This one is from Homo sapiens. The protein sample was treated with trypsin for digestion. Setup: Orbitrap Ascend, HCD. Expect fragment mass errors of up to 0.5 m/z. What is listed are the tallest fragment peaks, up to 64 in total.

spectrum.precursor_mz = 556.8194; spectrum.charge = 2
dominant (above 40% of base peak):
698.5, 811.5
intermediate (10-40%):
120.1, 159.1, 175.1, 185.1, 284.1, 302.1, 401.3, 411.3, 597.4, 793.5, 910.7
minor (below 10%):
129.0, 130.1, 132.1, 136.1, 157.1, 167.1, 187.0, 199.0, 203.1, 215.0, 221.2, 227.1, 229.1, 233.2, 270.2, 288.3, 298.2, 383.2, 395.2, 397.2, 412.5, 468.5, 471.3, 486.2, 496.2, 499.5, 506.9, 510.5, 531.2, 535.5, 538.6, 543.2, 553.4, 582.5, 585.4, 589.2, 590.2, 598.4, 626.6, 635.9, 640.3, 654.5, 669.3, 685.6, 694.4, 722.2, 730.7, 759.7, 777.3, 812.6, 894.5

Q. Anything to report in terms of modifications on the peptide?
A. Yes; a heavy SILAC label on R9.

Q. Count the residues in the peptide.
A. 9 residues long.

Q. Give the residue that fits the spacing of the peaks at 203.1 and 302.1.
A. With a residue mass of 99.1, valine (V) matches the gap of 99.0.

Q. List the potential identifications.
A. {"DSVLTWLLR(+10)": 0.99}

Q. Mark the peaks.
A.
  159.1 Imm-W
  167.1 y1-H2O
  175.1 a2
  185.1 y1
  203.1 b2
  284.1 b3-H2O
  298.2 y2
  302.1 b3
  397.2 b4-H2O
  411.3 y3
  597.4 y4
  598.4 y4 isotope
  698.5 y5
  793.5 y6-H2O
  811.5 y6
  812.6 y6 isotope
  910.7 y7

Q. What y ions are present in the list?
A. y1, y2, y3, y4, y5, y6 and y7.